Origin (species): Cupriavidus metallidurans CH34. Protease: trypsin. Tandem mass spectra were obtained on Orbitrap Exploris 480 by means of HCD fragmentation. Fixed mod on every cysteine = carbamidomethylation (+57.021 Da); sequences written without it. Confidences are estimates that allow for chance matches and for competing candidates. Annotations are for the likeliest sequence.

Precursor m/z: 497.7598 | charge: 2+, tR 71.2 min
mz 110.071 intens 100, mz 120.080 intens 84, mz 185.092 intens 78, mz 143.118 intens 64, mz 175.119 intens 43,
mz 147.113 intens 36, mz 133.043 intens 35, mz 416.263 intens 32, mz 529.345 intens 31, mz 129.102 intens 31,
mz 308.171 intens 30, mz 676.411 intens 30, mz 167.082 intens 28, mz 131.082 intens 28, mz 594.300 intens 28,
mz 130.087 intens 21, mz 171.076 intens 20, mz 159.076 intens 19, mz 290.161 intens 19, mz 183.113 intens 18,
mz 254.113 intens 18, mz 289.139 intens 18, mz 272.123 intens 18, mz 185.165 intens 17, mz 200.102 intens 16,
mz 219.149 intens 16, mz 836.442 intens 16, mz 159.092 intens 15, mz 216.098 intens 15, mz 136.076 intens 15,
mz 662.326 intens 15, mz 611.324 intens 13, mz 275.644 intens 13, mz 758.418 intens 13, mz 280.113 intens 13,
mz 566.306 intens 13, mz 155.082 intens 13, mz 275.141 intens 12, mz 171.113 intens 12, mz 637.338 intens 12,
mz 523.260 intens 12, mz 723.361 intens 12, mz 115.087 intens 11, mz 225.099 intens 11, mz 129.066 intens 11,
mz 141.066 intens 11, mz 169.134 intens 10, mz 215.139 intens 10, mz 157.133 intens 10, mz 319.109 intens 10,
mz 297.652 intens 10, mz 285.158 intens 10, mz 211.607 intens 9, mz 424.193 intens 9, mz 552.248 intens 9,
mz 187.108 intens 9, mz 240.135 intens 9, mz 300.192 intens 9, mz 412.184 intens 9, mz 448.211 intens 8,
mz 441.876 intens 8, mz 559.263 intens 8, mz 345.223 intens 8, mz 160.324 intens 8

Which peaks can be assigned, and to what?
  175.119 y1
  416.263 y4
  529.345 y5
  676.411 y6
  836.442 y7
  159.076 b2
  319.109 b3
  141.066 b2-H2O
  131.082 a2
  120.080 Imm-F
  133.043 Imm-C(cam)

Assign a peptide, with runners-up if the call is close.
SACFLGAIR
Reliability: 99%

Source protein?
Organic hydroperoxide resistance protein OhrB, 0smC family (ohrB, Q1LH86), residues 57 to 65.

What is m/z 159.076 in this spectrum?
The peak at m/z 159.076 is assigned to b2, which represents the first 2 residues (SA), charge 1+.

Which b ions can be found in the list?
b2 and b3.